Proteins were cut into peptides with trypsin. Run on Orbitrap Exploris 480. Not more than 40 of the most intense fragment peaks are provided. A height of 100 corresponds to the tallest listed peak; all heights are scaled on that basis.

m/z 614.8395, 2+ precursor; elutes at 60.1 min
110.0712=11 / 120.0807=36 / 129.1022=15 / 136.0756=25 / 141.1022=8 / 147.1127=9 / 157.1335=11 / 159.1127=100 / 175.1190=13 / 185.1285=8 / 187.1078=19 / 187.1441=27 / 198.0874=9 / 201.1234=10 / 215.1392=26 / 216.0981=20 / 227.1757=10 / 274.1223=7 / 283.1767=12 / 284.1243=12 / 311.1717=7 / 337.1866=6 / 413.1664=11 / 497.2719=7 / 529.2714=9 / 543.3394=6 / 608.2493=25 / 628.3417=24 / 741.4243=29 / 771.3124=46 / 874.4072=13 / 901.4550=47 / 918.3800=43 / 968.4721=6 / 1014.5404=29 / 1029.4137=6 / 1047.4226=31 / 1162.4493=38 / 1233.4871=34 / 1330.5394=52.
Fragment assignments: 175.1190 (y1 +R), 529.2714 (y4 +EQP), 628.3417 (y5 +V), 741.4243 (y6 +I), 901.4550 (y7 +C(cam)), 1014.5404 (y8 +L), 215.1392 (b2 +TL), 187.1441 (a2)
Match: TLLC(cam)IVEQPR - confident
PTMs: carbamidomethylation on C4 | Molecular formula: C53H93N15O16S | Calculated monoisotopic mass: 1227.6645 Da | Precursor error: -0.1 ppm | Intensity explained: 24% | Cleavages seen: 6 of 9 | Residues the ladder does not order: T1-L2, E7-P9